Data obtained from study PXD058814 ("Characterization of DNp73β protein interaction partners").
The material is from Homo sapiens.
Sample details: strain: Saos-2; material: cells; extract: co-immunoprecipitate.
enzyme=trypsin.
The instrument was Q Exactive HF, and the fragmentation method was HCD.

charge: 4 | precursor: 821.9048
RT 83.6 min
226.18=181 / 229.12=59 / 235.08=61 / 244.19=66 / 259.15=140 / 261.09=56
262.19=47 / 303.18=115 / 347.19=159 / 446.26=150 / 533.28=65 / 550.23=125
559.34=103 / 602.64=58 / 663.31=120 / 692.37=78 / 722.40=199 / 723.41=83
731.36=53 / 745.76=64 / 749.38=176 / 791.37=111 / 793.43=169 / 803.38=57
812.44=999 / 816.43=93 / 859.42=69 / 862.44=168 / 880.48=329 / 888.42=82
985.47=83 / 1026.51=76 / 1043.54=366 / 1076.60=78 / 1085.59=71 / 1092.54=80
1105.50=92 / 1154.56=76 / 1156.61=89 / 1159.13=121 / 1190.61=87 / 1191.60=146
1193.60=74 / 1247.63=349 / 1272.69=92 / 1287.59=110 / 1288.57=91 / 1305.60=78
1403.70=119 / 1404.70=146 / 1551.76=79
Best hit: AFMEALQAGADISMIGQFGVGFYSAYLVAEK, 99%
Formula: C151H226N34O44S2 | Monoisotopic mass: 3283.5934 Da | Error: -1.0 ppm | Bonds covered: 15 of 30 | Precursor neutral mass: 3283.590 Da | Residues the ladder does not order: A1-A5, A8-D11, I12-S13, M14-F18, G19-V20, A29-K31
Peaks accounted for:
1043.54 → y9
1247.63 → y11
880.48 → y8
722.40 → y6
793.43 → y7
347.19 → y3
446.26 → y4
1404.70 → y13 iso1
550.23 → b5
663.31 → b6
1403.70 → y13
791.37 → b7
1287.59 → b13-H2O
559.34 → y5
1105.50 → b11
1288.57 → b13-NH3
1190.61 → y10
1305.60 → b13
1026.51 → y9-NH3
859.42 → y16-H2O²⁺
229.12 → internal DI
261.09 → internal ME